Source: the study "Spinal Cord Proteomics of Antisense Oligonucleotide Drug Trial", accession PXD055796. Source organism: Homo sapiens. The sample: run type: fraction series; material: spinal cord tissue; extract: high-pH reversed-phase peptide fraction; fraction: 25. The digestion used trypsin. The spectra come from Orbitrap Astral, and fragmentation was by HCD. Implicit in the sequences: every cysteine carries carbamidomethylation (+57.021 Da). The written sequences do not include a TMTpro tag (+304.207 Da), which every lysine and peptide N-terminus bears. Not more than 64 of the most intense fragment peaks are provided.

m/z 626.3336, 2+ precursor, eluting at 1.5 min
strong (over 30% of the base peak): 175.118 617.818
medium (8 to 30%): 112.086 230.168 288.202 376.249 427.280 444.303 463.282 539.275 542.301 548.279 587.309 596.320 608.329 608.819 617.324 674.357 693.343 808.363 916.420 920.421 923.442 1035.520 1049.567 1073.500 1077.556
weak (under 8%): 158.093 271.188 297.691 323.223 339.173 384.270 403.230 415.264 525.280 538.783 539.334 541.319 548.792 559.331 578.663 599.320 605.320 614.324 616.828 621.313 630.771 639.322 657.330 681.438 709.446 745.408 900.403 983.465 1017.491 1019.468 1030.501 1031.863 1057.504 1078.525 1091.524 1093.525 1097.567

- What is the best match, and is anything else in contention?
  ASDDDLRR
Assignment confidence: near certain

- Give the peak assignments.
  175.118 (y1), 617.818 (parent-NH3++), 617.324 (parent-H2O++), 444.303 (y3), 808.363 (b5), 693.343 (b4), 1077.556 (b7), 542.301 (y4-NH3), 112.086 (imm R-NH3), 427.280 (y3-NH3), 539.275 (b7++), 674.357 (y5), 463.282 (b2), 376.249 (b1), 559.331 (y4), 657.330 (y5-NH3), 158.093 (y1-NH3), 541.319 (y4-H2O)